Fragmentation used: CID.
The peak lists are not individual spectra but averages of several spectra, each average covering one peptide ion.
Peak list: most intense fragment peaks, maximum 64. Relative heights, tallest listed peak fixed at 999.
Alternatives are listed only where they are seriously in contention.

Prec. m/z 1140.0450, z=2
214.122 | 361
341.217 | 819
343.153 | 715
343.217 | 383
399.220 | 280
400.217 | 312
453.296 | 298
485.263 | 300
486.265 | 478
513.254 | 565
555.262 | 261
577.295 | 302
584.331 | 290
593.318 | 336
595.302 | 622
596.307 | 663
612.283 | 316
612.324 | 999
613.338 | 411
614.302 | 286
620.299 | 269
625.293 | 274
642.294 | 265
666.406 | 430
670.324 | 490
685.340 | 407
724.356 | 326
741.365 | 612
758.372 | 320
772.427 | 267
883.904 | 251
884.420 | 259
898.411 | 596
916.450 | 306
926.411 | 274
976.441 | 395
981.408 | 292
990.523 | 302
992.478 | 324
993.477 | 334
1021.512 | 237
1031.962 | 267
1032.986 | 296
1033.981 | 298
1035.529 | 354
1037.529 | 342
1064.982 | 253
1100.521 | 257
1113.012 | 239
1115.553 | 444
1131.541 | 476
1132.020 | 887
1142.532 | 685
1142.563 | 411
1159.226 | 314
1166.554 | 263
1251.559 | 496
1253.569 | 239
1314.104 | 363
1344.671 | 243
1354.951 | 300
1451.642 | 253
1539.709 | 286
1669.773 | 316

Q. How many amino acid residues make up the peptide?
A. It contains 22 residues.

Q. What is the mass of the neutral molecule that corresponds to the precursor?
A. Using (m/z − 1.00728) × 2, the mass is 2278.075 Da.

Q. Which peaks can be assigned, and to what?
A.
m/z 612.32: b6
m/z 341.22: y3
m/z 343.15: internal NVE
m/z 595.30: b6-NH3
m/z 741.37: b7
m/z 898.41: b9-NH3
m/z 513.25: b5
m/z 1251.56: y12
m/z 1131.54: prec-NH3++
m/z 1115.55: b11
m/z 613.34: b6 13C
m/z 976.44: y19++
m/z 993.48: y9 13C
m/z 724.36: b7-NH3
m/z 992.48: y9
m/z 758.37: y7
m/z 485.26: y5
m/z 1032.99: y20++
m/z 584.33: a6
m/z 399.22: b4
m/z 884.42: y17++ 13C
m/z 1451.64: y14
m/z 883.90: y17++

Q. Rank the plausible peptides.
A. DVLANVESSLSN(deam)GSFSWGSPPK (prob. 0.99)